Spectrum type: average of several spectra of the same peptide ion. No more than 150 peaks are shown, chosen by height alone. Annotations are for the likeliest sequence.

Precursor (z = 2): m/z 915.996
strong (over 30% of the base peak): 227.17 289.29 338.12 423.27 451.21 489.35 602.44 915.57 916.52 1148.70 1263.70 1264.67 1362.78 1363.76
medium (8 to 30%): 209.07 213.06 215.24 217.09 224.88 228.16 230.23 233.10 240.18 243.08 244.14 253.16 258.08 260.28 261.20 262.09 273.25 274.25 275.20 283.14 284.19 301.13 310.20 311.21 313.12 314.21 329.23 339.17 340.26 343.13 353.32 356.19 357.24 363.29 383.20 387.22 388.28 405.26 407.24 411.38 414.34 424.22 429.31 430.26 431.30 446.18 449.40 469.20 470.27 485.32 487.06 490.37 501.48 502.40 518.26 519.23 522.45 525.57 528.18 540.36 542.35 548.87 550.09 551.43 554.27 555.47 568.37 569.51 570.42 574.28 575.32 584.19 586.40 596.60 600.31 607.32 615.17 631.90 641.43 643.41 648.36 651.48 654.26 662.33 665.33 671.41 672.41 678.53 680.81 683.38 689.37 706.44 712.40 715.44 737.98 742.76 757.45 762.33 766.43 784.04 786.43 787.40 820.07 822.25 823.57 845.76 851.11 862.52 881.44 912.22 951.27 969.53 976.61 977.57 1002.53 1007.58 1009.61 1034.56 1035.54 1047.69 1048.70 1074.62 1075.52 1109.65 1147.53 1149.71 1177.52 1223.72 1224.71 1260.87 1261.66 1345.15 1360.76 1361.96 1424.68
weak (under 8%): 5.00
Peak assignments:
- 338.12: b3-H2O
- 1362.78: y13
- 1263.70: y12
- 451.21: b4-H2O
- 489.35: y5
- 1148.70: y11
- 1264.67: y12 isotope
- 227.17: b2
- 602.44: y6
- 1363.76: y13 isotope
- 1047.69: y10
- 683.38: b6
- 388.28: y4
- 356.19: b3
- 862.52: y8
- 540.36: a5
- 275.20: y3
- 766.43: b7-H2O
- 976.61: y9
- 1149.71: y11 isotope
- 665.33: b6-H2O
- 715.44: y7
- 469.20: b4
- 209.07: b2-H2O
- 568.37: b5
- 969.53: b9
- 1048.70: y10 isotope
- 490.37: y5 isotope
Candidates:
1. EPEIVDTANFLITLGAK (0.99)
Modified residues: none
Molecular formula: C83H135N19O27
Protein match: UDP-N-acetylglucosamine 1-carboxyvinyltransferase (murA, P0A749)
Residues: 188-204
Species: Escherichia coli
Order taken from the database: E1-P2, G15-K17

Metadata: organism=Escherichia coli. The experiment used HCD for fragmentation. The fragment scans are low resolution (about ±0.5 m/z).